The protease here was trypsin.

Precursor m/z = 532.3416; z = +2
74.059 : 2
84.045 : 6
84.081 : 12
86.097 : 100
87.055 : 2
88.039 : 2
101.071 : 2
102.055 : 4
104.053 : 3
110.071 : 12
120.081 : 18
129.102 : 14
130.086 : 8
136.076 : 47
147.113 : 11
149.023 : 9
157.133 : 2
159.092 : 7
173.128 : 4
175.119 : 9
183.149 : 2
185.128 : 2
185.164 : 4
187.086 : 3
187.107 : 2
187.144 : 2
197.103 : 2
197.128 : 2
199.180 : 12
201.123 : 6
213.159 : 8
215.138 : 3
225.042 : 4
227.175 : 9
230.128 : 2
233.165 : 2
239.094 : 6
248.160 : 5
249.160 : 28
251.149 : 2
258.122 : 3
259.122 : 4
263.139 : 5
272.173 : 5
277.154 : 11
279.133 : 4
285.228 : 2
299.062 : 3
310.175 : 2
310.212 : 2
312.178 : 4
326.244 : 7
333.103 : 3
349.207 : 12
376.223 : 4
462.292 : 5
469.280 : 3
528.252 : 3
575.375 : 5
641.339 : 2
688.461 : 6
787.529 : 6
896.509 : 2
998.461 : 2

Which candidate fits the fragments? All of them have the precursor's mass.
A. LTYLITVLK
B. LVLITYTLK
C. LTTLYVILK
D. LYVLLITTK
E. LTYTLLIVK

Option D.

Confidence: 99%
Fragment matches: imm. L/I (86.10), imm. Y (136.08), a(2) (249.16), y(1)-H2O (129.10), internal LL-CO (199.18), imm. K-NH3 (84.08), y(3) (349.21), y(1) (147.11), b(2) (277.15), internal LL (227.18), internal VL (213.16), y(1)-NH3 (130.09), internal VLL (326.24), y(7) (787.53), y(6) (688.46), y(2) (248.16), y(5) (575.38), internal YV (263.14), y(4) (462.29), internal VL-CO (185.16), b(3) (376.22), internal IT (215.14), imm. T (74.06), internal IT-H2O (197.13), internal IT-CO (187.14)